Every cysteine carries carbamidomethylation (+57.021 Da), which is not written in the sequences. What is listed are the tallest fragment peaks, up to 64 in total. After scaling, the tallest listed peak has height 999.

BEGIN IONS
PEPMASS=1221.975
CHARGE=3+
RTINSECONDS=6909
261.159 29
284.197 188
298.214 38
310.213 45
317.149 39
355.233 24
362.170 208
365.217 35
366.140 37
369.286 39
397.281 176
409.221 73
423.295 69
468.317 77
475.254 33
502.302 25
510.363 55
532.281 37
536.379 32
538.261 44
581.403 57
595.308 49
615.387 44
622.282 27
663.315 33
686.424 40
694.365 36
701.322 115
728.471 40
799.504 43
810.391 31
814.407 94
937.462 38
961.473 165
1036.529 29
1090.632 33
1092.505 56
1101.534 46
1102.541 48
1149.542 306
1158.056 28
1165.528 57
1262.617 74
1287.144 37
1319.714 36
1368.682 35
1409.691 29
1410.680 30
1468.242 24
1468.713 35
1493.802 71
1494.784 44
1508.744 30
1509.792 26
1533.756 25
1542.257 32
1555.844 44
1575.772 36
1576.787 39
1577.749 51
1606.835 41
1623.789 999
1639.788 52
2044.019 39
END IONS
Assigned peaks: none
Candidate sequences: unassigned
Measured neutral mass: 3662.903 Da

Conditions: The material is from Homo sapiens. Human fingertip amputations were treated with a silicone finger cap with a reservoir from which wound fluid was collected at regular intervals during regeneration. Wound fluid proteomes were profiled by gel-based LC-MS/MS to characterize four clinically defined regeneration phases (coagulation, hypergranulation, proliferation, epithelialization). Each wound fluid sample was separated on a gel and cut into several regions that were measured separately. Sample details: material: wound fluid; clinical group: fingertip amputation wound; treatment: silicone finger cap. The proteins had been digested by trypsin. Instrument used: Q Exactive HF.